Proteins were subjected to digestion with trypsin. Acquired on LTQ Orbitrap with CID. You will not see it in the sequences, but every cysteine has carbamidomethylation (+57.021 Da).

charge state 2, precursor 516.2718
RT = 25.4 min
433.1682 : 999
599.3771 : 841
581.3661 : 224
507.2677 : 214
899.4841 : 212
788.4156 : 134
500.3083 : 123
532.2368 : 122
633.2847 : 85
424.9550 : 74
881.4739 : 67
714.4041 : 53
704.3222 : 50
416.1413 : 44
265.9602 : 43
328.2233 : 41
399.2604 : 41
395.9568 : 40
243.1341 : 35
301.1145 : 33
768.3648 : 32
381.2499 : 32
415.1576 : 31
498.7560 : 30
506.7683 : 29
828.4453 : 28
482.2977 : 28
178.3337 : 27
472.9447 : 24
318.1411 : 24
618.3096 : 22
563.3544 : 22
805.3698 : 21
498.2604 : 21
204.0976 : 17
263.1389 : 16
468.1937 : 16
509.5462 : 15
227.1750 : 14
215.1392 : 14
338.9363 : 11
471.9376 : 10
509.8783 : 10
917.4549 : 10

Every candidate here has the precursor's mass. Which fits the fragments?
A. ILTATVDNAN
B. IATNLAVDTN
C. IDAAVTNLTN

A: ILTATVDNAN. Tally of matched b and y ions: 15 for A, 1 for B and 1 for C.

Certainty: almost certain, 99%
Fragment annotation: [(204.0976, "y2"), (215.1392, "int LT"), (227.1750, "b2"), (301.1145, "y3-NH3"), (318.1411, "y3"), (328.2233, "b3"), (381.2499, "b4-H2O"), (399.2604, "b4"), (415.1576, "y4-H2O"), (416.1413, "y4-NH3"), (433.1682, "y4"), (482.2977, "b5-H2O"), (500.3083, "b5"), (507.2677, "precursor-H2O++"), (532.2368, "y5"), (581.3661, "b6-H2O"), (599.3771, "b6"), (633.2847, "y6"), (704.3222, "y7"), (714.4041, "b7"), (805.3698, "y8"), (828.4453, "b8"), (881.4739, "b9-H2O"), (899.4841, "b9")]